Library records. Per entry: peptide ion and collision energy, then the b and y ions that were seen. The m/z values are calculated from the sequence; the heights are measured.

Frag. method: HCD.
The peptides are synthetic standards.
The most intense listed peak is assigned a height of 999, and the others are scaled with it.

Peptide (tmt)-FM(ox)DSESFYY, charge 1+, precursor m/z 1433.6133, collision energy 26
377.239=200 [b1]
524.274=144 [b2]
639.301=744 [b3]
726.333=166 [b4]
855.376=577 [b5]
942.408=522 [b6]
1057.382=22 [y8]
1089.476=899 [b7]
1252.539=999 [b8]

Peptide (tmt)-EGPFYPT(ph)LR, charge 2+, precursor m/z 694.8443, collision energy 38
175.119=999 [y1]
288.203=619 [y2]
359.213=649 [b1]
416.234=330 [b2]
513.287=50 [b3]
660.355=749 [b4]
823.419=949 [b5]

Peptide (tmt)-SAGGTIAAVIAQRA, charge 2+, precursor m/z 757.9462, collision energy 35
246.156=136 [y2]
317.202=681 [b1]
388.239=363 [b2]
445.252=227 [y4]
502.282=227 [b4]
558.336=136 [y5]
603.330=454 [b5]
657.404=409 [y6]
713.422=818 [b13++]
716.414=409 [b6]
728.441=454 [y7]
787.451=363 [b7]
799.478=409 [y8]
858.488=999 [b8]
957.557=772 [b9]
1013.610=272 [y10]
1070.632=409 [y11]
1127.653=454 [y12]
1141.678=136 [b11]
1198.690=500 [y13]

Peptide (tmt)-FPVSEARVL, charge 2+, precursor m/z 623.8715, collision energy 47
132.102=40 [y1]
231.170=300 [y2]
377.239=999 [b1]
387.271=80 [y3]
458.309=579 [y4]
474.291=140 [b2]
508.790=40 [b7++]
573.360=260 [b3]
587.351=40 [y5]
660.392=200 [b4]
674.383=150 [y6]
773.452=80 [y7]
789.434=200 [b5]
860.472=70 [b6]
870.504=360 [y8]

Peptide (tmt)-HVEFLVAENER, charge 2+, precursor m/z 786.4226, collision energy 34
175.119=507 [y1]
367.229=999 [b1]
418.204=412 [y3]
428.250=127 [b5++]
466.298=460 [b2]
477.784=111 [b6++]
513.303=63 [b7++]
595.340=365 [b3]
618.284=238 [y5]
717.353=127 [y6]
742.409=349 [b4]
830.437=159 [y7]
855.493=460 [b5]
954.561=270 [b6]
977.505=396 [y8]
1025.598=143 [b7]
1106.548=587 [y9]
1154.641=159 [b8]
1205.616=809 [y10]
1397.726=143 [b10]

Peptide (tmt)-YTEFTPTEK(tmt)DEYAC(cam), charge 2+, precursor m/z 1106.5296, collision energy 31
179.048=70 [y1]
393.234=480 [b1]
413.149=40 [y3]
494.281=210 [b2]
623.324=470 [b3]
770.392=440 [b4]
778.424=330 [b9++]
835.938=999 [b10++]
871.440=589 [b5]
900.459=609 [b11++]
968.493=150 [b6]
981.990=619 [b12++]
1014.476=180 [y6]
1017.509=999 [b13++]
1069.540=70 [b7]
1341.619=360 [y9]
1442.667=80 [y10]
1589.735=60 [y11]

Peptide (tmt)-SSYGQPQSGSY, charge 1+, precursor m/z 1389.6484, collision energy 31
317.202=60 [b1]
404.234=90 [b2]
541.225=10 [y5]
567.298=150 [b3]
624.319=240 [b4]
638.278=270 [y6]
752.378=999 [b5]
849.430=40 [b6]
977.489=190 [b7]
1064.521=110 [b8]
1121.542=70 [b9]
1208.574=80 [b10]

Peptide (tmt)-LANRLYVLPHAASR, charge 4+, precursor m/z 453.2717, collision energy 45
175.119=470 [y1]
262.151=70 [y2]
271.146=170 [y5++]
319.672=40 [y6++]
333.188=260 [y3]
342.721=629 [b4++]
343.254=140 [b1]
399.263=370 [b5++]
404.225=839 [y4]
414.291=130 [b2]
480.795=999 [b6++]
528.334=70 [b3]
530.329=649 [b7++]
541.284=260 [y5]
586.871=190 [b8++]
638.337=150 [y6]
684.435=10 [b4]
751.421=10 [y7]
797.519=20 [b5]
960.583=60 [b6]
1059.651=30 [b7]

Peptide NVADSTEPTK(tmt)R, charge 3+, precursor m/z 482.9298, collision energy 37
175.119=200 [y1]
214.119=130 [b2]
285.156=20 [b3]
365.742=410 [y4++]
430.264=40 [y5++]
480.787=80 [y6++]
524.303=739 [y7++]
581.817=370 [y8++]
617.335=999 [y9++]
666.870=30 [y10++]
730.477=120 [y4]
859.520=30 [y5]

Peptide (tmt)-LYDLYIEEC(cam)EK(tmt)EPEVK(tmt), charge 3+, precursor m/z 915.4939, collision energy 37
343.254=500 [b1]
376.276=480 [y1]
475.344=290 [y2]
506.318=190 [b2]
594.374=190 [y6++]
604.387=50 [y3]
621.345=999 [b3]
658.895=50 [y7++]
701.440=929 [y4]
734.429=350 [b4]
738.910=130 [y8++]
803.432=120 [y9++]
830.482=160 [y5]
867.953=90 [y10++]
897.492=370 [b5]
924.495=90 [y11++]
958.000=120 [b11++]
1006.027=90 [y12++]
1010.576=140 [b6]
1022.521=170 [b12++]
1062.569=150 [y13++]
1071.047=10 [b13++]
1120.082=50 [y14++]
1135.569=80 [b14++]
1139.619=110 [b7]
1185.103=30 [b15++]
1187.740=30 [y6]
1201.614=80 [y15++]
1268.661=70 [b8]
1316.783=20 [y7]
1428.692=20 [b9]
1476.813=20 [y8]
1557.734=40 [b10]
1605.856=20 [y9]
1734.898=20 [y10]

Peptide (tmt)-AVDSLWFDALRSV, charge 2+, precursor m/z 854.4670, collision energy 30
205.118=30 [y2]
301.207=300 [b1]
361.219=40 [y3]
400.276=200 [b2]
474.303=30 [y4]
515.303=849 [b3]
545.341=999 [y5]
602.335=130 [b4]
660.367=70 [y6]
715.419=310 [b5]
752.411=410 [b11++]
795.927=120 [b12++]
807.436=80 [y7]
901.498=220 [b6]
993.515=110 [y8]
1048.567=70 [b7]
1106.599=30 [y9]
1163.593=480 [b8]
1193.631=460 [y10]
1234.631=80 [b9]
1308.658=140 [y11]
1347.715=30 [b10]
1407.727=110 [y12]